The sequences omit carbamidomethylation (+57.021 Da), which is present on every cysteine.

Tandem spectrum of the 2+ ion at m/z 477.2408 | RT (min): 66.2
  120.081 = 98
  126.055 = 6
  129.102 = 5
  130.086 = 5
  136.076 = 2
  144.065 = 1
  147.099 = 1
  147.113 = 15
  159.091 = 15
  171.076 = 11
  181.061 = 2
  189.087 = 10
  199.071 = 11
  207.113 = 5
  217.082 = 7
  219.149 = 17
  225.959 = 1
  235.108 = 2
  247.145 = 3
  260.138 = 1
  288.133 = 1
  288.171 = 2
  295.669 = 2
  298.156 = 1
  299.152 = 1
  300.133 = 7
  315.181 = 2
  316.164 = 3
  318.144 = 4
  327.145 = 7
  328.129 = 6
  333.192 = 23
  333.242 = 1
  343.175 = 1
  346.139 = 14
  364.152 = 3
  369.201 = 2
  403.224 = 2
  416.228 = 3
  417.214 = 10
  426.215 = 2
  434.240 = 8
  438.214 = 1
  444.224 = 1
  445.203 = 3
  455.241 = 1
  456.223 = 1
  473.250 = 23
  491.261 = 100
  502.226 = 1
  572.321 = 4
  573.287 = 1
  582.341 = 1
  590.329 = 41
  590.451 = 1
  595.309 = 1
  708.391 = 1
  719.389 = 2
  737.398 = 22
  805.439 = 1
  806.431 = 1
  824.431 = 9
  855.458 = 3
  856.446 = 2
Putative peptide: ESFVGTWK
Confidence in the match: almost certain, 99%
Alternative assignments: none found
Theoretical neutral mass: 952.4654 Da; Error: +1.7 ppm; Bonds covered: 7 of 7; Cleavage: one end was not made by the enzyme; Order not shown by the fragments: none
Annotated peaks: y1 = 147.11; y2 = 333.19; y3 = 434.24; y4 = 491.26; y5 = 590.33; y5(2+) = 295.67; y6 = 737.40; y6(2+) = 369.20; y7 = 824.43; b2 = 217.08; b3 = 364.15; y1-18 = 129.10; y1-17 = 130.09; y2-18 = 315.18; y2-17 = 316.16; y3-18 = 416.23; y3-17 = 417.21; y4-18 = 473.25; y5-18 = 572.32; y6-18 = 719.39; b2-18 = 199.07; b3-18 = 346.14; b4-18 = 445.20; b5-18 = 502.23; a2 = 189.09; int SF-28 = 207.11; int FV-28 = 219.15; int SF = 235.11; int FV = 247.15; int TW-28 = 260.14; int TW = 288.13; int VGTW = 444.22; imm. F = 120.08; imm. W = 159.09

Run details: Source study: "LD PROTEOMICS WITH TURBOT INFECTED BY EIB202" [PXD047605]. Taxonomy: Scophthalmus maximus. The sample: material: liver lipid droplets; time: 48 hours post-injection; treatment: PBS injection (control). Peptides were generated by digestion with trypsin. Precursors were fragmented using HCD; instrument: Q Exactive HF.